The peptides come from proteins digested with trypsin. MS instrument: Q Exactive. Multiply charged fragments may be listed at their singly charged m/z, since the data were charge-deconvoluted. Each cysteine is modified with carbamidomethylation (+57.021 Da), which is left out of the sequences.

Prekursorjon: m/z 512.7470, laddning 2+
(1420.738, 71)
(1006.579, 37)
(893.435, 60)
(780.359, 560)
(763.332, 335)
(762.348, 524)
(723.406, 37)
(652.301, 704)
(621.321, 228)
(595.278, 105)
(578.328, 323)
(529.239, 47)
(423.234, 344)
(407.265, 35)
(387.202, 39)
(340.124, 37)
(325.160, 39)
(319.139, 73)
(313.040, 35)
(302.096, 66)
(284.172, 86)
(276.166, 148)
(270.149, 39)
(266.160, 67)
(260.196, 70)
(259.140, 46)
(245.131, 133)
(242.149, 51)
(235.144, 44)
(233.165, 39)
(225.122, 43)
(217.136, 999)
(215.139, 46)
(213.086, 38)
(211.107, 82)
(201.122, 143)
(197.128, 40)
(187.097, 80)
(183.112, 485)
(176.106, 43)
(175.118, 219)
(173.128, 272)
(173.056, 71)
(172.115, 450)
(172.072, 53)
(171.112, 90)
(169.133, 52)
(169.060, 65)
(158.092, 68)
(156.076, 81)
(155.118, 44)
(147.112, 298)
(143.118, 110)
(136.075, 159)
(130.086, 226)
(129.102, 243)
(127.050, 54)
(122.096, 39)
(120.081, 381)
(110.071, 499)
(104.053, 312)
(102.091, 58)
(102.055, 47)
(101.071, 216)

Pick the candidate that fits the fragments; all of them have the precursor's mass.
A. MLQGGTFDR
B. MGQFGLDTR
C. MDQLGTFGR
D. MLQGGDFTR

D = MLQGGDFTR. Counting the matched b and y ions gives 6 for A, 3 for B, 2 for C and 8 for D.

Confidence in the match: almost certain, 99%
Interpreted peaks:
m/z 101.071: imm Q
m/z 104.053: imm M
m/z 120.081: imm F
m/z 158.092: y1-NH3+
m/z 173.056: int GD
m/z 175.118: y1+
m/z 217.136: a2+
m/z 242.149: int LQ
m/z 245.131: b2+
m/z 259.140: y2-NH3+
m/z 276.166: y2+
m/z 423.234: y3+
m/z 595.278: y5+
m/z 652.301: y6+
m/z 762.348: y7-H2O+
m/z 763.332: y7-NH3+
m/z 780.359: y7+
m/z 893.435: y8+